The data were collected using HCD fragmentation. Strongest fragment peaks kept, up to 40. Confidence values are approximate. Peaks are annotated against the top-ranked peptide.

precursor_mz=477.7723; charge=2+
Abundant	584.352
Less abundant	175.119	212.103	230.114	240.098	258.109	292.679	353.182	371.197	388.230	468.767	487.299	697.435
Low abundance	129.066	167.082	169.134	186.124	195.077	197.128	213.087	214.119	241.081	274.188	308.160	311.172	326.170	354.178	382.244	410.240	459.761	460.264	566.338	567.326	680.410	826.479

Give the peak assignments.
169.134 [internal PV-CO], 175.119 [y1+], 186.124 [internal VN-CO], 197.128 [internal PV], 214.119 [internal VN], 230.114 [a2+], 240.098 [b2-H2O+], 241.081 [b2-NH3+], 258.109 [b2+], 274.188 [y2+], 292.679 [y5++], 311.172 [internal PVN], 353.182 [b3-H2O+], 371.197 [b3+], 388.230 [y3+], 410.240 [internal PVNV], 468.767 [p-H2O++], 487.299 [y4+], 567.326 [y5-NH3+], 584.352 [y5+], 680.410 [y6-NH3+], 697.435 [y6+], 826.479 [y7+]

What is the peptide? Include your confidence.
QEIPVNVR (99%)

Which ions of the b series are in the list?
b2 and b3.